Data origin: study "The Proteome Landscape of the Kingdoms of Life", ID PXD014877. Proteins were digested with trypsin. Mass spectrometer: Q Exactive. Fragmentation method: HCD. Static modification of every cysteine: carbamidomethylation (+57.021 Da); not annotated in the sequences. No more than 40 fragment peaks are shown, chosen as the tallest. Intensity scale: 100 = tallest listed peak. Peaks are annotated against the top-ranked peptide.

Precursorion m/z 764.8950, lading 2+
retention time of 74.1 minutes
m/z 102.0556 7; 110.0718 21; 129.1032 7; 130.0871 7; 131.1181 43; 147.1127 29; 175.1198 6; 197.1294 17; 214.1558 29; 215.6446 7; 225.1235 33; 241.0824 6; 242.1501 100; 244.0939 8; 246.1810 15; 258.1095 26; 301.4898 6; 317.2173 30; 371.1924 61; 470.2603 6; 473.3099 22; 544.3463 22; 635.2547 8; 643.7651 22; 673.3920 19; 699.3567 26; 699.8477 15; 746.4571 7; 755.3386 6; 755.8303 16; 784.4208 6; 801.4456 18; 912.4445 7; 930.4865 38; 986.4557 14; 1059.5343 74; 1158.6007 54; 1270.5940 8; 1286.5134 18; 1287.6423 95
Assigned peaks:
  242.1501 b2+
  1287.6423 y12+
  1059.5343 y10+
  371.1924 b3+
  1158.6007 y11+
  930.4865 y9+
  225.1235 b2-NH3+
  317.2173 y3+
  147.1127 y1+
  214.1558 a2+
  258.1095 QE internal
  473.3099 y5+
  544.3463 y6+
  673.3920 y7+
  801.4456 y8+
  699.8477 y13-NH3++
  246.1810 y2+
  102.0556 immonium E
  129.1032 y1-H2O+
  130.0871 y1-NH3+
  470.2603 b4+
  784.4208 y8-NH3+
Top hit: IQEVEEQEAGVAVK
Certainty: 99%
Runners-up: none close
Modifications: none; Formula: C65H109N17O25; Monoisotopic mass: 1527.7781 Da; Backbone bonds with an ion: 11 of 13; Precursor neutral mass: 1527.775 Da; Order not fixed by the main ion series: I1-Q2, G10-V11